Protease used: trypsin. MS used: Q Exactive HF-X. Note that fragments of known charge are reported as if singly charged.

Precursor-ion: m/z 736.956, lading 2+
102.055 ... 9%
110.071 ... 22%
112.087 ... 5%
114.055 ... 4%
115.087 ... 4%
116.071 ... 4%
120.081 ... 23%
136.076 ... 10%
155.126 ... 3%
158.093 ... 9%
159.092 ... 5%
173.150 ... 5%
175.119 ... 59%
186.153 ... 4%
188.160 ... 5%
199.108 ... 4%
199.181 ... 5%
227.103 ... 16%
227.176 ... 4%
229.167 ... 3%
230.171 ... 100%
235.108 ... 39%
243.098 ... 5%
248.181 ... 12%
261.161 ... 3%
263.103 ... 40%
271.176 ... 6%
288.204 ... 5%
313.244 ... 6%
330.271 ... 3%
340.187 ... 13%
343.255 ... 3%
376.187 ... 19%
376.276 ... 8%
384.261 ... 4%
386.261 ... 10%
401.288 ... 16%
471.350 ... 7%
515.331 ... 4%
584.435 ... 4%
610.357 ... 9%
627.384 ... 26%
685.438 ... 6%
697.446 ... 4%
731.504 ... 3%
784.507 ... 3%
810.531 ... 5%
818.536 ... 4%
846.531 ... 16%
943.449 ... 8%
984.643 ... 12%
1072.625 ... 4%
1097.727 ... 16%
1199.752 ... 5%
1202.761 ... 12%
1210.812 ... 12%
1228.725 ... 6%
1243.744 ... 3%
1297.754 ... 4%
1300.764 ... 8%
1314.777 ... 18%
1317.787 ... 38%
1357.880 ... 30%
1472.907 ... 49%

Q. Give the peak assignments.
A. 175.12 y1 +R, 288.20 y2 +L, 401.29 y3 +L, 627.38 y5 +PE, 984.64 y6 +K[+229.1629], 1097.73 y7 +L, 1210.81 y8 +L, 1357.88 y9 +F, 263.10 b2 +DF, 376.19 b3 +L, 846.53 b5 +LK[+229.1629], 1072.63 b7 +PE, 158.09 y1-NH3, 271.18 y2-NH3, 384.26 y3-NH3, 610.36 y5-NH3, 235.11 a2, 818.54 a5, 1472.91 precursor, 199.11 int PE-CO, 199.18 int LL-CO, 227.10 int PE, 227.18 int LL, 261.16 int FL, 340.19 int PEL, 471.35 int LK[+229.1629], 584.44 int LLK[+229.1629], 697.45 int LK[+229.1629]PE, 731.50 int FLLK[+229.1629], 102.06 imm. E, 112.09 imm. R-NH3, 120.08 imm. F, 230.17 tag ion

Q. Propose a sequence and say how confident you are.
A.
  DFLLK[+229.1629]PELLR [0.99]

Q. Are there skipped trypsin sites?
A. Missed cleavages: none.

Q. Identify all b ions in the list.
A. b2, b3, b5 and b7.

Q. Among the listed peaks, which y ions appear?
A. y1, y2, y3, y5, y6, y7, y8 and y9.